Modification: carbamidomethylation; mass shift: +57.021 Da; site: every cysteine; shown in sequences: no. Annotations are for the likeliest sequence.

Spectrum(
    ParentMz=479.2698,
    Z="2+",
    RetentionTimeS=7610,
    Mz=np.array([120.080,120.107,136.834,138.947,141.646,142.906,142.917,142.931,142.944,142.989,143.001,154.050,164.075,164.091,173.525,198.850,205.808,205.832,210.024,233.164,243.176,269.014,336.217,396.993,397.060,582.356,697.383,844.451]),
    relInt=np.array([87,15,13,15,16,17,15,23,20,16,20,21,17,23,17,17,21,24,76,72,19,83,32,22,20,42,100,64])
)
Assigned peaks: 336.217 is y3 +NAK[+4.0251], 582.356 is y5 +FV, 697.383 is y6 +D, 844.451 is y7 +F, 233.164 is a2, 120.080 is imm F
Putative peptide: LFDFVNAK[+4.0251]
Posterior probability: 99%
Chemical formula: C46H64[2H]4N10O12
Precursor error: -2.0 ppm
Explained intensity: 43%
Cleavages seen: 4 of 7
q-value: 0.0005
Protein: FACT complex subunit SSRP1 (SSRP1, Q08945)
Position in protein: 414-421
Taxon: Homo sapiens

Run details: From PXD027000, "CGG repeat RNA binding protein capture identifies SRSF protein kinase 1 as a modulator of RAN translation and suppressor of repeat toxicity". Organism: Homo sapiens. The study captures proteins bound to CGG repeat RNA inside cells to find regulators of repeat-associated non-AUG (RAN) translation in FXTAS. HEK293T cells were SILAC-labelled, with light cells expressing a PP7-tagged AUG-nLuc control RNA, medium cells a CGG100 repeat RNA and heavy cells a GGGGCC70 repeat RNA. Tagged RNAs were pulled down via FLAG-tagged PP7 coat protein under basal conditions or after thapsigargin-induced stress, in two independent experiments. Experimental condition: strain: HEK293T; material: cells; extract: FLAG pull-down of PP7-tagged RNA. Protease used: trypsin. Instrument and fragmentation method: Orbitrap Fusion, HCD.